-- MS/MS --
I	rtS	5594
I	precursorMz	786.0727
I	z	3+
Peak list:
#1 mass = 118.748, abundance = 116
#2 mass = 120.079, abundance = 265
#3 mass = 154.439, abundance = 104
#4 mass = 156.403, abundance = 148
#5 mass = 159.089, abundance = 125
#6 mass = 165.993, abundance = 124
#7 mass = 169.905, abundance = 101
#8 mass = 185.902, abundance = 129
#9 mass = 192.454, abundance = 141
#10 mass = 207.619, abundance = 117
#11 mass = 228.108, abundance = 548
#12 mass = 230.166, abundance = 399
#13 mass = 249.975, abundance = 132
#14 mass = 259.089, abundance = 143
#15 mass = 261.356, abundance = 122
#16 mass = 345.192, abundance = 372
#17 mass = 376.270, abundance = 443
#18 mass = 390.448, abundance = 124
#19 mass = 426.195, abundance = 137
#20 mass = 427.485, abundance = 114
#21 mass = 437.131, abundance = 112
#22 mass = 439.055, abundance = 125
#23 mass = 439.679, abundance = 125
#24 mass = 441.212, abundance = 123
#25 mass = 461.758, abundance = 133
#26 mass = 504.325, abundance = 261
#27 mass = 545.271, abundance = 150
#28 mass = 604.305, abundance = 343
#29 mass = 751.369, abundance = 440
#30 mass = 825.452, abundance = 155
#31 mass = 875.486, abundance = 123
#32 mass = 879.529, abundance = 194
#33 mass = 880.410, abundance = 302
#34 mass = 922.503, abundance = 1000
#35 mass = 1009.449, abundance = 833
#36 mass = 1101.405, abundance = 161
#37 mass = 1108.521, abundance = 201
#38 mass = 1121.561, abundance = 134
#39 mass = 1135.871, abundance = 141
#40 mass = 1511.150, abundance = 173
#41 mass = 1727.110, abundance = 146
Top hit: [+229.1629]-N[+0.9840]ASTFEEVVQVPSAYQK[+229.1629] (confidence 0.99)
Modifications: a TMT 6/10/11-plex tag on the N-terminus, deamidation on N1 and a TMT 6/10/11-plex tag on K17
Elemental formula: C100[13C]8H168N22[15N]2O34
Matched intensity: 57%
Cleavages seen: 10 of 16
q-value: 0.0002
From protein: Src substrate cortactin (Cttn, Q60598)
Protein positions: 320-336
Taxon: Mus musculus
Precursor neutral mass: 2355.196 Da
Residues the ladder does not order: A2-T4, V9-V11, S13-Y15
Fragment ions:
- 376.270: y1
- 504.325: y2
- 825.452: y5
- 922.503: y6
- 461.758: y6^2+
- 345.192: b1
- 604.305: b4
- 751.369: b5
- 880.410: b6
- 1009.449: b7
- 1108.521: b8
- 259.089: internal EE
- 120.079: F immonium
- 230.166: tag ion

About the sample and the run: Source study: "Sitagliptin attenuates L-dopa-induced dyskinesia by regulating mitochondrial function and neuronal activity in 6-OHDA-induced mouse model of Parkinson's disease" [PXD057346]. The sample derives from Mus musculus. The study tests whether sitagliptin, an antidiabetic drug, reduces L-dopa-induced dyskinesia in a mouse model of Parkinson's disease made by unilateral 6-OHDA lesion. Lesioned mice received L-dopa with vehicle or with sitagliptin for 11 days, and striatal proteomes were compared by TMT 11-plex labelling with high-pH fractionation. Sample conditions: run type: fraction series; material: striatum; mixed conditions: vehicle + L-dopa and sitagliptin + L-dopa; fraction: fraction 09. Digestion enzyme: trypsin. The spectra come from Orbitrap Exploris 240, and fragmentation was by HCD.